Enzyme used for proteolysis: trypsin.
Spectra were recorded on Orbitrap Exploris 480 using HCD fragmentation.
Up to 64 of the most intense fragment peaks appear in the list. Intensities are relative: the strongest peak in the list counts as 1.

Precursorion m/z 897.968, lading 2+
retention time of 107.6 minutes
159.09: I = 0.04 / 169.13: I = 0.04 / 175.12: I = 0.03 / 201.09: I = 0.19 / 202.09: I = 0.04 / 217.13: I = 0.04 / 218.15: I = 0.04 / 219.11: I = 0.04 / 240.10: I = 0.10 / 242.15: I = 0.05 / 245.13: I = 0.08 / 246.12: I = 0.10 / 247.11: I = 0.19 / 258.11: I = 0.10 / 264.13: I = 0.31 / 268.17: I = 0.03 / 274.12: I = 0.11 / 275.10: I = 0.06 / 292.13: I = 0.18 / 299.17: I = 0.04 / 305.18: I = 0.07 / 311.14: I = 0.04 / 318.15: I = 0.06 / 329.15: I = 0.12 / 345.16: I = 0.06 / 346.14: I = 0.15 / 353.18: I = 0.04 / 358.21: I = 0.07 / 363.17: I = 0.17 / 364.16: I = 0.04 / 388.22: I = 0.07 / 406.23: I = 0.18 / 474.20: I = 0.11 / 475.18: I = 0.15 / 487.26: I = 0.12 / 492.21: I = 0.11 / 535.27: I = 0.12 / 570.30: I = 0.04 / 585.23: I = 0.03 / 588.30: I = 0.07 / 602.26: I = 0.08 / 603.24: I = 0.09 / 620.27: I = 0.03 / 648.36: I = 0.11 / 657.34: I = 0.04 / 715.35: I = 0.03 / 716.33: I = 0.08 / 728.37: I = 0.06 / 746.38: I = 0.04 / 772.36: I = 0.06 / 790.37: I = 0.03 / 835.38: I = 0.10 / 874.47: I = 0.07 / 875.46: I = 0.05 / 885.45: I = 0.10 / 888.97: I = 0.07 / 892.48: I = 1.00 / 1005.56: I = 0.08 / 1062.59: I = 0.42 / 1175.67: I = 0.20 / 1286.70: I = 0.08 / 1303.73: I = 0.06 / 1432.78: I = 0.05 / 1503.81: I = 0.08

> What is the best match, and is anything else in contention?
QYAEQLGIPFLETSAK
Reliability: confident
Other contenders: -

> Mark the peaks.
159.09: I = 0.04 none / 169.13: I = 0.04 none / 175.12: I = 0.03 none / 201.09: I = 0.19 internal-AE / 202.09: I = 0.04 none / 217.13: I = 0.04 internal-PF-CO / 218.15: I = 0.04 y2 / 219.11: I = 0.04 none / 240.10: I = 0.10 internal-EQ-H2O / 242.15: I = 0.05 internal-QL / 245.13: I = 0.08 internal-PF / 246.12: I = 0.10 none / 247.11: I = 0.19 none / 258.11: I = 0.10 internal-EQ / 264.13: I = 0.31 a2 / 268.17: I = 0.03 internal-GIP / 274.12: I = 0.11 b2-H2O / 275.10: I = 0.06 b2-NH3 / 292.13: I = 0.18 b2 / 299.17: I = 0.04 internal-QLG / 305.18: I = 0.07 y3 / 311.14: I = 0.04 internal-AEQ-H2O / 318.15: I = 0.06 none / 329.15: I = 0.12 internal-AEQ / 345.16: I = 0.06 b3-H2O / 346.14: I = 0.15 b3-NH3 / 353.18: I = 0.04 none / 358.21: I = 0.07 internal-IPF / 363.17: I = 0.17 b3 / 364.16: I = 0.04 none / 388.22: I = 0.07 y4-H2O / 406.23: I = 0.18 y4 / 474.20: I = 0.11 b4-H2O / 475.18: I = 0.15 b4-NH3 / 487.26: I = 0.12 internal-PFLE / 492.21: I = 0.11 b4 / 535.27: I = 0.12 y5 / 570.30: I = 0.04 none / 585.23: I = 0.03 none / 588.30: I = 0.07 internal-PFLET / 602.26: I = 0.08 b5-H2O / 603.24: I = 0.09 b5-NH3 / 620.27: I = 0.03 b5 / 648.36: I = 0.11 y6 / 657.34: I = 0.04 none / 715.35: I = 0.03 b6-H2O / 716.33: I = 0.08 b6-NH3 / 728.37: I = 0.06 none / 746.38: I = 0.04 none / 772.36: I = 0.06 b7-H2O / 790.37: I = 0.03 b7 / 835.38: I = 0.10 none / 874.47: I = 0.07 y8-H2O / 875.46: I = 0.05 none / 885.45: I = 0.10 b8-H2O / 888.97: I = 0.07 prec-H2O²⁺ / 892.48: I = 1.00 y8 / 1005.56: I = 0.08 y9 / 1062.59: I = 0.42 y10 / 1175.67: I = 0.20 y11 / 1286.70: I = 0.08 y12-NH3 / 1303.73: I = 0.06 y12 / 1432.78: I = 0.05 y13 / 1503.81: I = 0.08 y14

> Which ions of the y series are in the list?
y2, y3, y4, y5, y6, y8, y9, y10, y11, y12, y13 and y14.

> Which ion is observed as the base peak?
mz=892.48; ion=y8; description=the last 8 residues (PFLETSAK), charge 1+